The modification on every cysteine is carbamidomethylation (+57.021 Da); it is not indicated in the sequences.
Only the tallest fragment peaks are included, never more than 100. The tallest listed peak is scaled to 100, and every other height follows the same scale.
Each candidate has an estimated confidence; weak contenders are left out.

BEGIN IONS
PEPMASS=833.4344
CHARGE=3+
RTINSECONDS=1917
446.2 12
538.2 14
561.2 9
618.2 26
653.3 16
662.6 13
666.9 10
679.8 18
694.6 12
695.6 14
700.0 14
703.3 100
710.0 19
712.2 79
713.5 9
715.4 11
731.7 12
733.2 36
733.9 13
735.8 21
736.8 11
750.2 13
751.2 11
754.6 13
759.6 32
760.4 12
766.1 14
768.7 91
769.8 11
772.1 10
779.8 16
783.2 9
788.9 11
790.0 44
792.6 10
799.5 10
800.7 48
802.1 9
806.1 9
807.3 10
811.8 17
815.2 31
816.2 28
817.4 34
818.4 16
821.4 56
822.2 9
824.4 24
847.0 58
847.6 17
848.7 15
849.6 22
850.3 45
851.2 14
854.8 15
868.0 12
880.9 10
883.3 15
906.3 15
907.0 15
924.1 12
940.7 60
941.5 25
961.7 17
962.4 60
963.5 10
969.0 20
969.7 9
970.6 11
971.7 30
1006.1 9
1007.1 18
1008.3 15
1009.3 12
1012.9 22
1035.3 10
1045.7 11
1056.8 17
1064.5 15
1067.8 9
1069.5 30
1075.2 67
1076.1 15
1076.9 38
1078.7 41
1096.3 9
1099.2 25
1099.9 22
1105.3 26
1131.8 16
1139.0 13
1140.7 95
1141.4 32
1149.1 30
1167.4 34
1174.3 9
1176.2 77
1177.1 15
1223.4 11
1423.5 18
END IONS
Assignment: AAAEPISNIDKITVIDGGN[Deamidated]GSQGAAK 0.85; alternatively something else 0.15
Modifications: deamidation on N19; Molecular formula: C105H176N30O40; Monoisotopic mass: 2497.2660 Da; Explained intensity: 49%; Cleavages seen: 16 of 25; From protein: Flotillin (C8U37_10422, A0A2T5INH4); Protein positions: 405-430; Taxon: Trichococcus patagoniensis; Observed mass: 2497.281 Da
Assignments: 561.2 = y6, 618.2 = y7, 733.2 = y8, 790.0 = y9, 847.0 = y10, 962.4 = y11, 1075.2 = y12, 1174.3 = y13, 694.6 = y15^2+, 1078.7 = y22^2+, 1223.4 = b12, 662.6 = b13^2+, 1423.5 = b14, 712.2 = b14^2+, 768.7 = b15^2+, 854.8 = b17^2+, 883.3 = b18^2+, 940.7 = b19^2+, 1012.9 = b21^2+, 1076.9 = b22^2+, 1105.3 = b23^2+, 1140.7 = b24^2+, 1176.2 = b25^2+, 772.1 = y9-H2O, 850.3 = b9-NH3, 703.3 = b14-H2O^2+, 817.4 = b16-H2O^2+, 851.2 = b9-NH3 M+1, 963.5 = y11 M+1, 1076.1 = y12 M+1

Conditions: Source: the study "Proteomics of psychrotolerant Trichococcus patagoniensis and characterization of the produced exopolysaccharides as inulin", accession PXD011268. Biological source: Trichococcus patagoniensis. Experimental condition: strain: DSM 18806T; material: cells; treatment: growth at 0 °C; extract: French press lysate, in-gel tryptic digest; fraction: gel slice b. Protease: trypsin. Tandem mass spectra were obtained on LTQ Orbitrap by means of CID fragmentation. Fragment masses are of low resolution, good to about 0.5 m/z.